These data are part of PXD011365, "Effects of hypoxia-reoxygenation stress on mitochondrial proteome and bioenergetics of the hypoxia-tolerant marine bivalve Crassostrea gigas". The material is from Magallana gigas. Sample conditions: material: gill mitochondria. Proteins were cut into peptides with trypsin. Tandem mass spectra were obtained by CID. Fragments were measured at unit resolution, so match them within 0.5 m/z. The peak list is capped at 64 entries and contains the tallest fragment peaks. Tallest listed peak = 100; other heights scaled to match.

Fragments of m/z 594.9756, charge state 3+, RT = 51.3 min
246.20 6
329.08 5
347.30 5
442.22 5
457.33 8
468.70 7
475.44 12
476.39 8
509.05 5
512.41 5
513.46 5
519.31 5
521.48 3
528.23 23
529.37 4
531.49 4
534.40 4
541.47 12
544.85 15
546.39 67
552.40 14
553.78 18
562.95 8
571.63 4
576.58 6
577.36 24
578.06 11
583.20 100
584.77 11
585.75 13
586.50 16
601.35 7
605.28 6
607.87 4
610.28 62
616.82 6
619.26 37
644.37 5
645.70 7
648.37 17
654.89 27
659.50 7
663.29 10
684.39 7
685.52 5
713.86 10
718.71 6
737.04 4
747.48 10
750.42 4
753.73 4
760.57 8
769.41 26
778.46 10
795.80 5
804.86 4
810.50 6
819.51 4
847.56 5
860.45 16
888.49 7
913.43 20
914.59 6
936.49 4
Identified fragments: 246.20 = y2 +AR | 347.30 = y3 +T | 475.44 = y4 +Q | 546.39 = y5 +A | 659.50 = y6 +I | 760.57 = y7 +T | 847.56 = y8 +S | 936.49 = b9 | 512.41 = b10(2+) +S | 562.95 = b11(2+) +T | 619.26 = b12(2+) +I | 654.89 = b13(2+) +A | 769.41 = b15(2+) +QT | 457.33 = y4-18 | 553.78 = b11-18(2+) | 610.28 = b12-18(2+)
ID: DSQAIHNAVSTIAQTAR
Confidence: 0.99
Modified residues: none | Chemical formula: C73H123N25O27 | Calculated mass: 1781.9020 Da | Share of listed intensity explained: 38% | Bond coverage: 7 of 16 | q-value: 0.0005 | Order taken from the database: D1-V9, A16-R17